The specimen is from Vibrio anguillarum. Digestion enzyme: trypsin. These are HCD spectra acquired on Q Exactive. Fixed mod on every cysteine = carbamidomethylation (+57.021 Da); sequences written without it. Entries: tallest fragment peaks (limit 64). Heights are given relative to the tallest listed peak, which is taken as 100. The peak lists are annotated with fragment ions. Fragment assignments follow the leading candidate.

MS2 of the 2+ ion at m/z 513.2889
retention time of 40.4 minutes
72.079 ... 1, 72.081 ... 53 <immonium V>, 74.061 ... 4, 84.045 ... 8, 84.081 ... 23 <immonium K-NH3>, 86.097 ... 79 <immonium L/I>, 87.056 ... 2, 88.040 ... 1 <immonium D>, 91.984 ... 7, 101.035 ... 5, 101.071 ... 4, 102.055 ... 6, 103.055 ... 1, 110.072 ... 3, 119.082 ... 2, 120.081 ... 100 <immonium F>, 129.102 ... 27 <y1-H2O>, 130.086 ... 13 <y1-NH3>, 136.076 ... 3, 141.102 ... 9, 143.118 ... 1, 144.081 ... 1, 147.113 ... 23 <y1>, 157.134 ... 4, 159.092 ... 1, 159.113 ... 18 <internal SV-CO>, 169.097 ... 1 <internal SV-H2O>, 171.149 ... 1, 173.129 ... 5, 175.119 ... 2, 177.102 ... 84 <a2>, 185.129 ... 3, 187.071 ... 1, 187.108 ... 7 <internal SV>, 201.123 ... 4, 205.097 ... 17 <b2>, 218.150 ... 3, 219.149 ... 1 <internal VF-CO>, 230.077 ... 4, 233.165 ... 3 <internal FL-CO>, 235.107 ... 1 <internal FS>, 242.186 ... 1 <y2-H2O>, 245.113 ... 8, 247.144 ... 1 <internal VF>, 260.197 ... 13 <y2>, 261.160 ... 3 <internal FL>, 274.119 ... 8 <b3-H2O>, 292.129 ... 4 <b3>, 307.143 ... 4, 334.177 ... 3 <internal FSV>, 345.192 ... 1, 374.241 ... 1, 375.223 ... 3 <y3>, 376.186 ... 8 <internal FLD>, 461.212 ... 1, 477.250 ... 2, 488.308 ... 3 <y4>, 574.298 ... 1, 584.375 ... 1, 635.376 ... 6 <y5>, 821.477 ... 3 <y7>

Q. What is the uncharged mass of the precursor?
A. 1024.563 Da, calculated as (m/z − 1.00728) × 2.

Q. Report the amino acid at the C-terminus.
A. Lysine (K)

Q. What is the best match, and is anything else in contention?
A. GFSVFLDLK - 99%

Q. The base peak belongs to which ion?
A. The signal at m/z 120.081 is annotated immonium F: the immonium ion of phenylalanine.

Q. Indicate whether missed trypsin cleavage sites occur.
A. Zero.

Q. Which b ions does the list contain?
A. b2 and b3.